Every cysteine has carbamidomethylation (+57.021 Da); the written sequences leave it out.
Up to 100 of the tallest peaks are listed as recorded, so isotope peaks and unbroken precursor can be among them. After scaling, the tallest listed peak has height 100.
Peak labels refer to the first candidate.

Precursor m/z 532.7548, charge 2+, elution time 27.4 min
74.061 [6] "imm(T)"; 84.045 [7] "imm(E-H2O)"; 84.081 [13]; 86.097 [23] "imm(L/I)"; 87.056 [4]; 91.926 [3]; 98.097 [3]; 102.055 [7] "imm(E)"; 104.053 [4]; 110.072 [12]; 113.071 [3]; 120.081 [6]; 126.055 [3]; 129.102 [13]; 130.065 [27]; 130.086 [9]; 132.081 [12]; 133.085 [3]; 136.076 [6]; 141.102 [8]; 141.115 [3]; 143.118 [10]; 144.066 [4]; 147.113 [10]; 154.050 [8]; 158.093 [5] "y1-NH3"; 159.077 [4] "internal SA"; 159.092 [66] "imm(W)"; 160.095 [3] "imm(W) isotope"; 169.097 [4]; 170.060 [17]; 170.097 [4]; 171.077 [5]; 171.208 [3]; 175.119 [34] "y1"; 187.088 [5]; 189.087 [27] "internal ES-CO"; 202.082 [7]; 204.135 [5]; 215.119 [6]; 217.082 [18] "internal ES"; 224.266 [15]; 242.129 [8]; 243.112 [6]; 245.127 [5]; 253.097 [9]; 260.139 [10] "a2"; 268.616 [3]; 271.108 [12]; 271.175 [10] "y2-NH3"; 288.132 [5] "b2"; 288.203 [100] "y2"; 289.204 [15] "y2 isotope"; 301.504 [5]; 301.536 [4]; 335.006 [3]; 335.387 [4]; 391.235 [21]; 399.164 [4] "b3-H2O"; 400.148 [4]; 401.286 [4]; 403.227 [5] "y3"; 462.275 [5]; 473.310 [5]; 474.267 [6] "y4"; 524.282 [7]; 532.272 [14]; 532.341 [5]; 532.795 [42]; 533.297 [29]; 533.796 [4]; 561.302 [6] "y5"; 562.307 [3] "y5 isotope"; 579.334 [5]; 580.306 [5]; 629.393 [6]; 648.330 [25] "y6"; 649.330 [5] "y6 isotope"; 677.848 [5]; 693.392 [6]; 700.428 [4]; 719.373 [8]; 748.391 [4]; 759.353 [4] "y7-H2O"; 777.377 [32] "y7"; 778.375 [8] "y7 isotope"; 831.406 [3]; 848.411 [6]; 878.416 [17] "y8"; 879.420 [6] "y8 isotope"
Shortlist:
* WTESSADIR: 99%
Theoretical neutral mass: 1063.4934 Da; Backbone bonds with an ion: 8 of 8; Residues the ladder does not order: none

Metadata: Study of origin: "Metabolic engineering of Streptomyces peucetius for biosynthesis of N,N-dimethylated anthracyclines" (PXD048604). Sample: Streptomyces peucetius subsp. caesius. Digestion was done with trypsin. These are HCD spectra acquired on Q Exactive HF.